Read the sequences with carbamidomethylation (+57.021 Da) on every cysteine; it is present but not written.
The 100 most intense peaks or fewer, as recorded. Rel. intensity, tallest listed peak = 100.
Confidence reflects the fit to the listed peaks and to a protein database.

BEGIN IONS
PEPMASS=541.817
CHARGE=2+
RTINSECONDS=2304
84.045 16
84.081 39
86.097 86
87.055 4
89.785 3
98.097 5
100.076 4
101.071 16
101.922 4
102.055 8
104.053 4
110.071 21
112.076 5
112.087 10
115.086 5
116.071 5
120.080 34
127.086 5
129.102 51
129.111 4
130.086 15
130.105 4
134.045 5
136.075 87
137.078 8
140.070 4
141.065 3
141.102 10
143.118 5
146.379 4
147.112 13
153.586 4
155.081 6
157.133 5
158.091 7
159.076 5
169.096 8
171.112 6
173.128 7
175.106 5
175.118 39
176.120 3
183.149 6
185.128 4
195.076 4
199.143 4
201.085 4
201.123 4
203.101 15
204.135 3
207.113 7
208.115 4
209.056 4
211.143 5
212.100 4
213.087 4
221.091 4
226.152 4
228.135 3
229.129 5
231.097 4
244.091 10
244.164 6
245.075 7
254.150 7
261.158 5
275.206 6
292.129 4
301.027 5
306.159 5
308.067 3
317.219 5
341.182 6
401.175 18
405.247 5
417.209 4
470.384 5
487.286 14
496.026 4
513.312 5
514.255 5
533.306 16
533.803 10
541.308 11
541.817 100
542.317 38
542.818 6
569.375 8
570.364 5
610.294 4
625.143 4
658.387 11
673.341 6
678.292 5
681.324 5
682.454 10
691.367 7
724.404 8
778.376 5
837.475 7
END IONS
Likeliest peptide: REDIPLLAR
Posterior probability: 99%
Elemental formula: C47H83N15O14 | Bonds covered: 6 of 8 | From protein: Nif-specific regulatory protein NifA (nifA, A0A0K2GIZ6) | Order not shown by the fragments: R1-D3
Annotated peaks:
- Imm-E-H2O, 84.045
- Imm-L/I, 86.097
- Imm-E, 102.055
- Imm-R-NH3, 112.087
- a1, 129.111
- y1-NH3, 158.091
- y1, 175.118
- y1 iso1, 176.120
- y2-NH3, 229.129
- b5++, 306.159
- b3, 401.175
- b4, 514.255
- p-NH3++, 533.306
- p-NH3++ iso1, 533.803
- p++, 541.817
- p++ iso1, 542.317
- p++ iso2, 542.818
- y5, 569.375
- y6, 682.454
- b6, 724.404
- b7, 837.475

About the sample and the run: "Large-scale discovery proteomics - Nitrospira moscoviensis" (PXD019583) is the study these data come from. The biological source of the sample is Nitrospira moscoviensis. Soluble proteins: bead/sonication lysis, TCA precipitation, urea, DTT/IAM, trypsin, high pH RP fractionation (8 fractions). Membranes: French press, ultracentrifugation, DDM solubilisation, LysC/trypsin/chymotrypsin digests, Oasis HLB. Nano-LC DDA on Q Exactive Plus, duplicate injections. Experimental condition: run type: fraction series; strain: M-1; genome: NZ_CP011801.1; material: cells; medium: NOB mineral salts medium with nitrite; setting: membrane bioreactor, steady state; extract: soluble protein fraction, high pH reversed-phase fractionated; fraction: high pH fraction 3. Protease: trypsin.